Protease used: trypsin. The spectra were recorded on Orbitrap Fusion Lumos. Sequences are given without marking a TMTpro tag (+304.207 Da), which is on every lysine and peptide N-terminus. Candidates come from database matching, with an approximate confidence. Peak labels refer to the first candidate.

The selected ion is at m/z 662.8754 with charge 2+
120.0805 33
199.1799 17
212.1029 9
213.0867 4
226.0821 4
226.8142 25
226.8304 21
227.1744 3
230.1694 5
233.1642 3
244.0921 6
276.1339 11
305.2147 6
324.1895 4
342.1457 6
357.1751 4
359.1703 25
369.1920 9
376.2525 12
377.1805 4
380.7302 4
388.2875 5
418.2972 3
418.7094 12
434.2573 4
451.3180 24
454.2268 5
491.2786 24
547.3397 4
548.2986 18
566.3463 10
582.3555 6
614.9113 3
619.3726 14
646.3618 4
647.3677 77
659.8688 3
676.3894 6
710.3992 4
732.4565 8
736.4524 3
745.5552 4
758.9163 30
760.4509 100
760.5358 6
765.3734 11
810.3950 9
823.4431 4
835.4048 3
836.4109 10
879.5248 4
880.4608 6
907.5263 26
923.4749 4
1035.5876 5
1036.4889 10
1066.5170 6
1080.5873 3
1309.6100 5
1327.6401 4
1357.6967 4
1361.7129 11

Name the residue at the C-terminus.
Valine, i.e. V.

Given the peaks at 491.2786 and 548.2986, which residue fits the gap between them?
A difference of 57.0200 is observed; it matches glycine (G), residue mass 57.0215.

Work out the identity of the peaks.
imm. F	120.0805
internal FQ	276.1339
intact tag	305.2147
internal FQT-18	359.1703
b1	376.2525
internal FQT	377.1805
b2	491.2786
b3	548.2986
a4	619.3726
b4	647.3677
a5	732.4565
b5	760.4509
a6	879.5248
b6	907.5263
b7	1035.5876

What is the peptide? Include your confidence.
ADGVIFQTAV - almost certain

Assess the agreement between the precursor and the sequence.
Using the theoretical m/z of 662.8752, one obtains an error of +0.3 ppm.

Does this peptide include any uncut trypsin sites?
The peptide contains none.